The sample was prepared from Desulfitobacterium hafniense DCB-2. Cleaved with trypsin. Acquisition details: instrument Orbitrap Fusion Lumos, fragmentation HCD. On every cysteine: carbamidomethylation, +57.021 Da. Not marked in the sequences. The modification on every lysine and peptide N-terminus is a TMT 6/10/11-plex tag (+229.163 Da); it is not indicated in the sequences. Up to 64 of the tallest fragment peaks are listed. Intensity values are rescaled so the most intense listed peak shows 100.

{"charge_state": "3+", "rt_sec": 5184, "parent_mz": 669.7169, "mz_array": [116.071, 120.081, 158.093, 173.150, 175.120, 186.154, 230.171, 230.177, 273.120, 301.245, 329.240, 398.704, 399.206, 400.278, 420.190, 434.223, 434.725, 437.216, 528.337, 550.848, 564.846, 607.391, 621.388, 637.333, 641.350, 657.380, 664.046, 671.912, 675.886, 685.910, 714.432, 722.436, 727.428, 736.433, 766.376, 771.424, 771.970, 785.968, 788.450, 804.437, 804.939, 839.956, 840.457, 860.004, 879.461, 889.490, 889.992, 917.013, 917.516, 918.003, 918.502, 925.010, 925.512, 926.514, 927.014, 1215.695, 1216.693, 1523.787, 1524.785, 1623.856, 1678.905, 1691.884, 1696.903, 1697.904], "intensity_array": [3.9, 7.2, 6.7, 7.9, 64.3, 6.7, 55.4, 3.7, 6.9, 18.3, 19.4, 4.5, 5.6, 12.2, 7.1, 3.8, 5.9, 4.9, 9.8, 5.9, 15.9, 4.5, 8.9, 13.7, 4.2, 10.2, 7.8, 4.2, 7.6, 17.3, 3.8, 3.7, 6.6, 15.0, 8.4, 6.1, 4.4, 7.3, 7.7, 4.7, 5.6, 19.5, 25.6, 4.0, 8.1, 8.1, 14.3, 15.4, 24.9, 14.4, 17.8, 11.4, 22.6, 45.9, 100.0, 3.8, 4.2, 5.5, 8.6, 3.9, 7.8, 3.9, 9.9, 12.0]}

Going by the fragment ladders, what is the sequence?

Precursor record: m/z 669.7169 | charge 3+ | neutral mass 2006.129 Da.

Here is the y series, read from the C-terminus and starting from water plus a proton (19.018):
y1 175.120: +156.102 = R
y3 437.216: +262.096 = possibly D + F, or M + M
y5 637.333: +200.117 = possibly L/I + S, or T + V
y6 766.376: +129.043 = E
y7 879.461: +113.085 = L/I
y 1678.905: +799.444 = residues not identified by this step
MH+ minus the last y ion: 328.23 = V with the terminal +229.16

b ladder, read from the N-terminal end, beginning with a proton (1.007):
b1 329.240: +328.233 = V with the terminal +229.16
b2 400.278: +71.038 = A
b3 528.337: +128.059 = Q
b4 657.380: +129.043 = E
b5 771.424: +114.044 = N

The complement of y 879.461 lies 357.26 from b 771.424: K(+229.16)

That gives VAQENKLE<gap 200.117><gap 262.096>R; these steps do not settle the rest. L is written for L/I.

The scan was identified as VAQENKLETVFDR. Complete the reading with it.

Gap 200.117 -> TV (200.116)
Gap 262.096 -> FD (262.095)
Calculated mass 2006.120 Da; observed 2006.129 Da.

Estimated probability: 99%
Peak identities: 175.12 y1; 437.22 y3; 637.33 y5; 766.38 y6; 879.46 y7; 675.89 y9 2+; 804.44 y11 2+; 1678.91 y12; 839.96 y12 2+; 329.24 b1; 400.28 b2; 528.34 b3; 657.38 b4; 771.42 b5; 564.85 b6 2+; 621.39 b7 2+; 685.91 b8 2+; 736.43 b9 2+; 785.97 b10 2+; 917.01 b12 2+; 158.09 y1-NH3; 273.12 y2-NH3; 420.19 y3-NH3; 727.43 b9-H2O 2+; 301.25 a1; 664.05 parent-NH3 3+; 120.08 imm(F); 230.17 tag ion; 804.94 y11 2+ M+1; 840.46 y12 2+ M+1; 917.52 b12 2+ M+1